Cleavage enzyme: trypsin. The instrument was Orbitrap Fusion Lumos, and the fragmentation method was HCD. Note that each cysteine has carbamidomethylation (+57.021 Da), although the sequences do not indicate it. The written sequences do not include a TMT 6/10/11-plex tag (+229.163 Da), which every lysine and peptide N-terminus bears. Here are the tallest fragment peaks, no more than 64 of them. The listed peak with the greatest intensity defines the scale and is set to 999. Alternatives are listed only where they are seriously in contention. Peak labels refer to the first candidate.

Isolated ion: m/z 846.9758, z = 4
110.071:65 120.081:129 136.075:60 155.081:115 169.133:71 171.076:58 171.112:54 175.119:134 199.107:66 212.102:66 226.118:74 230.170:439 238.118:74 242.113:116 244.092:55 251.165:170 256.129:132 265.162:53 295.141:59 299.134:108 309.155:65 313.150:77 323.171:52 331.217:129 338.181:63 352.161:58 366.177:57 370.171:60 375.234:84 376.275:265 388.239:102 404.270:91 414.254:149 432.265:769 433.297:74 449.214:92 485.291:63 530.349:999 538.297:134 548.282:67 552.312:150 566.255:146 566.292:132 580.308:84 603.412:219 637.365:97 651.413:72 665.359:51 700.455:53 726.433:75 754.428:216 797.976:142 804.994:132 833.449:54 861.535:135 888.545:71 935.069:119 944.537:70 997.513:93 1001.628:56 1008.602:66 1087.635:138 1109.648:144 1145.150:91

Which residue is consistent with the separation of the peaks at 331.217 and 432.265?
Spacing 101.048 -> threonine (T), residue mass 101.048.

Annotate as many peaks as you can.
y1 +R 175.119 | y3 +KA 603.412 | y6 +AVD 888.545 | y7 +L 1001.628 | y10^2 +YSK 804.994 | y11^2 +L 861.535 | y12^2 +F 935.069 | y13^2 +F 1008.602 | y15^2 +GT 1087.635 | y16^2 +D 1145.150 | b1 +T 331.217 | b2 +T 432.265 | b5 +PPQ 754.428 | b7 +QD 997.513 | b2-H2O 414.254 | a2 404.270 | a5 726.433 | internal-PPQ 323.171 | internal-PPQQD 566.255 | Imm-F 120.081 | Imm-Y 136.075 | tag ion 230.170

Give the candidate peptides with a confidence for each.
TTPPQQDVDGTFFLYSKLAVDKAR (confidence 99%)

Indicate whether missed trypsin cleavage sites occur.
Yes, 2; the enzyme did not cut after K17 and K22.

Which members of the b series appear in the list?
b1, b2, b5 and b7.